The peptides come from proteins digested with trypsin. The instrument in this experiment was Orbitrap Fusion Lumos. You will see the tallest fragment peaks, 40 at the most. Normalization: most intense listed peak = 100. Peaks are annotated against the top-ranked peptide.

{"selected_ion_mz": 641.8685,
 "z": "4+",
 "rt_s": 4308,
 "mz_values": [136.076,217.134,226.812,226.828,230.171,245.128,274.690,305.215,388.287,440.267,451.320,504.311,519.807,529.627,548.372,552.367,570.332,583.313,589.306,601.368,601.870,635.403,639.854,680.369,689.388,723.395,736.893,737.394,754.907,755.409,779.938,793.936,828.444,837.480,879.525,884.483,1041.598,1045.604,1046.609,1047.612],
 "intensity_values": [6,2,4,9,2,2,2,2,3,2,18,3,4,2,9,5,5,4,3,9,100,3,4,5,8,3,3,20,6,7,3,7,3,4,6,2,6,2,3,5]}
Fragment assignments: {"451.320": "y1", "548.372": "y2", "274.690": "y2^2", "635.403": "y3", "879.525": "y5", "440.267": "y5^2", "519.807": "b4^2", "570.332": "b5^2", "680.369": "b7^2", "737.394": "b8^2", "793.936": "b9^2", "755.409": "y11-NH3^2", "136.076": "imm(Y)", "305.215": "intact tag"}
Suggested sequence: [+304.2071]-EK[+304.2071]GDTYGNLVPFSPK[+304.2071] (confidence 0.99)
Modifications: a TMTpro tag on the N-terminus, a TMTpro tag on K2 and a TMTpro tag on K15; Molecular formula: C99[13C]21H189N21[15N]6O33; Monoisotopic mass: 2563.4468 Da; Bond coverage: 9 of 14